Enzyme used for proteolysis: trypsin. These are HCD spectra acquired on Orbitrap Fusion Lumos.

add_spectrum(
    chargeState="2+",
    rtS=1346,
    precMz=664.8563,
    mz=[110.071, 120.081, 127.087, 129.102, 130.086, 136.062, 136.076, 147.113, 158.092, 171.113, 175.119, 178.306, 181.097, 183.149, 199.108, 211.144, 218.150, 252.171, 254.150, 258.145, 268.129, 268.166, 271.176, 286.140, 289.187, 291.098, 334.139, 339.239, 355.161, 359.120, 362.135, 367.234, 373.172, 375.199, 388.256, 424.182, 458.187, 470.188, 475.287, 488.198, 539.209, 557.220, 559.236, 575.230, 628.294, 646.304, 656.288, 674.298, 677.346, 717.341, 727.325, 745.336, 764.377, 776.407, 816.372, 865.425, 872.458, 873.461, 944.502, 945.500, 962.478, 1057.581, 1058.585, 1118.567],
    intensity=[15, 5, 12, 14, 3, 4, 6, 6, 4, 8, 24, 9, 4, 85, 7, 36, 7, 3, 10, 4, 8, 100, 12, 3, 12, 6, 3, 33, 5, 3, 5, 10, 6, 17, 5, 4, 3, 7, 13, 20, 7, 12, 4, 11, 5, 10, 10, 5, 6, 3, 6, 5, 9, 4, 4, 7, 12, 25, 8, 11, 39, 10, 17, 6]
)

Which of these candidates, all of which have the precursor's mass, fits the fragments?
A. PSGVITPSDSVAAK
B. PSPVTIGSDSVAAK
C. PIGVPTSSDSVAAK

C. b and y ions matched to peaks: 6 for A, 6 for B and 13 for C.

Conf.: 99%
Peak assignments: y1-18 = 129.102 | y1-17 = 130.086 | y1 = 147.113 | internal IG = 171.113 | internal PT-18 = 181.097 | a2 = 183.149 | internal PT = 199.108 | b2 = 211.144 | y2 = 218.150 | internal GVP = 254.150 | internal SVA = 258.145 | internal PTS-18 = 268.129 | b3 = 268.166 | y3-18 = 271.176 | internal PTS = 286.140 | y3 = 289.187 | a4 = 339.239 | b4 = 367.234 | internal PTSS = 373.172 | y4 = 388.256 | y5 = 475.287 | internal PTSSD = 488.198 | internal PTSSDS = 575.230 | y7 = 677.346 | y8 = 764.377 | y9 = 865.425 | y10 = 962.478 | y12 = 1118.567